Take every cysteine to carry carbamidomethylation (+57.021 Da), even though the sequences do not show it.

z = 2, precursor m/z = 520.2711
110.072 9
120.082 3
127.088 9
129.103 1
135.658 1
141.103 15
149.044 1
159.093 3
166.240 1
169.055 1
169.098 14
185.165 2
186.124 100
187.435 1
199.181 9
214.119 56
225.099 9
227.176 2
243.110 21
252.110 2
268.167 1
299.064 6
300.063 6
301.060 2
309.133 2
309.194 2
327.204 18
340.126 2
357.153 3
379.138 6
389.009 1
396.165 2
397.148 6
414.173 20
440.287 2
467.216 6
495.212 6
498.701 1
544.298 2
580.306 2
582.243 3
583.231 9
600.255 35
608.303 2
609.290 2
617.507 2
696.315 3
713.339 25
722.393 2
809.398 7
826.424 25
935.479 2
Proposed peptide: NVIIWGNHS
Reliability: 99%
Lower-ranked matches: none close
PTMs: none; Elemental formula: C47H70N14O13; Precursor mass error: +2.9 ppm; Matched intensity: 80%; Source protein: Malate dehydrogenase, cytoplasmic (MDH1, P40925); Position in protein: 180-188; Precursor neutral mass: 1038.528 Da; Stretches of unproven order: N1-V2, H8-S9
Fragment matches: 243.110 = y2, 357.153 = y3, 414.173 = y4, 600.255 = y5, 713.339 = y6, 826.424 = y7, 214.119 = b2, 327.204 = b3, 440.287 = b4, 225.099 = y2-H2O, 340.126 = y3-NH3, 396.165 = y4-H2O, 397.148 = y4-NH3, 582.243 = y5-H2O, 583.231 = y5-NH3, 696.315 = y6-NH3, 809.398 = y7-NH3, 309.194 = b3-H2O, 186.124 = a2, 199.181 = internal-II-CO, 227.176 = internal-II, 252.110 = internal-NH, 309.133 = internal-GNH, 495.212 = internal-WGNH, 110.072 = immonium H, 159.093 = immonium W

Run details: The sample was taken from Homo sapiens. Method used for fragmentation: HCD.